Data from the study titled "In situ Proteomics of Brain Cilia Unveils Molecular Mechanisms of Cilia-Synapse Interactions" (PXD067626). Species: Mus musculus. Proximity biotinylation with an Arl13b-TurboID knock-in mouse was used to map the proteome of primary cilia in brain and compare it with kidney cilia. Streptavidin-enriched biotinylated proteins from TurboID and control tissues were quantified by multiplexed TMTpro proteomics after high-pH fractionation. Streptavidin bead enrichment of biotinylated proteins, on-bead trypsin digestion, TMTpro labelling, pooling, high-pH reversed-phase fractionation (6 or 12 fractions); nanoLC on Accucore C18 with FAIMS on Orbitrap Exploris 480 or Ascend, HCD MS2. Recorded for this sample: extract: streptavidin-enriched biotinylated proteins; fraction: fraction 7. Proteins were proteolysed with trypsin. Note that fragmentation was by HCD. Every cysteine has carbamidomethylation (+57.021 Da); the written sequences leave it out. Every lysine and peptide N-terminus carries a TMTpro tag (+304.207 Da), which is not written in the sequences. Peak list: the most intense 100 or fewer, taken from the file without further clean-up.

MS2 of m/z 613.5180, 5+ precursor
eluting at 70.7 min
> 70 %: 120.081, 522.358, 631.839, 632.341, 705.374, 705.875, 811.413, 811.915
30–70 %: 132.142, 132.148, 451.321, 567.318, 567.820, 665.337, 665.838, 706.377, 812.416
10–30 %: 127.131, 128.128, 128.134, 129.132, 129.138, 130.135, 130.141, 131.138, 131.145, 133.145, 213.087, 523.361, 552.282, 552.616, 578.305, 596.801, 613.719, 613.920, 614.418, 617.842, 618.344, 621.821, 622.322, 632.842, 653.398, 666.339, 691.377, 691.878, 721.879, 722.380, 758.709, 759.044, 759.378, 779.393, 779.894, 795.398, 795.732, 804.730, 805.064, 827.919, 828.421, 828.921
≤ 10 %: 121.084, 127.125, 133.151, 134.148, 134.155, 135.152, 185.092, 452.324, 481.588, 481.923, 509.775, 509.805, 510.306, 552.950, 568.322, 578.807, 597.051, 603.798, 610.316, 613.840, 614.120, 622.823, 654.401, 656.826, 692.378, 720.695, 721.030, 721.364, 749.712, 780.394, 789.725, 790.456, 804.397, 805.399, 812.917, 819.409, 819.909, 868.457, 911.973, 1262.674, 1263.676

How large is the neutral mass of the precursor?
The calculation (m/z − 1.00728) × 5 returns 3062.554 Da.

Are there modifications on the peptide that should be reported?
No modifications to list.

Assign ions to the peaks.
451.32 = y1 | 522.36 = y2 | 653.40 = y3 | 790.46 = y4 | 509.78 = y6^2 | 578.31 = y7^2 | 621.82 = y8^2 | 665.34 = y9^2 | 721.88 = y10^2 | 481.59 = y10^3 | 779.39 = y11^2 | 827.92 = y12^2 | 552.28 = y12^3 | 509.81 = b6^2 | 567.32 = b7^2 | 1262.67 = b8 | 631.84 = b8^2 | 705.37 = b9^2 | 811.41 = b11^2 | 720.70 = b16^3 | 758.71 = b17^3 | 804.40 = b18^3 | 656.83 = y9-17^2 | 819.41 = y12-17^2 | 185.09 = int. PD-28 | 213.09 = int. PD | 120.08 = F immonium | 127.13 = reporter | 127.13 = reporter | 128.13 = reporter | 128.13 = reporter | 129.13 = reporter | 129.14 = reporter | 130.14 = reporter | 130.14 = reporter | 131.14 = reporter | 131.15 = reporter | 132.14 = reporter | 132.15 = reporter | 133.15 = reporter | 133.15 = reporter | 134.15 = reporter | 134.16 = reporter | 135.15 = reporter | 121.08 = F immonium+i | 452.32 = y1+i | 481.92 = y10^3+i | 510.31 = b6^2+i | 523.36 = y2+i | 552.62 = y12^3+i | 552.95 = y12^3+2i | 567.82 = b7^2+i | 568.32 = b7^2+2i | 578.81 = y7^2+i | 622.32 = y8^2+i | 622.82 = y8^2+2i | 632.34 = b8^2+i | 632.84 = b8^2+2i | 654.40 = y3+i | 665.84 = y9^2+i | 666.34 = y9^2+2i | 705.88 = b9^2+i | 706.38 = b9^2+2i | 721.03 = b16^3+i | 721.36 = b16^3+2i | 722.38 = y10^2+i | 759.04 = b17^3+i | 759.38 = b17^3+2i | 779.89 = y11^2+i | 780.39 = y11^2+2i | 811.92 = b11^2+i | 812.42 = b11^2+2i | 812.92 = b11^2+3i | 819.91 = y12-17^2+i | 828.42 = y12^2+i | 828.92 = y12^2+2i | 1263.68 = b8+i

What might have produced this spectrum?
LRFPAEDEFPDLSSHNNHMAK
Estimated probability: 99%
Close rivals: none found

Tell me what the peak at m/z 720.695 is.
Assignment for m/z 720.695: b16^3, i.e. the first 16 residues (LRFPAEDEFPDLSSHN), charge 3+.

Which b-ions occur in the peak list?
b6, b7, b8, b9, b11, b16, b17 and b18.

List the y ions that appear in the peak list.
y1, y2, y3, y4, y6, y7, y8, y9, y10, y11 and y12.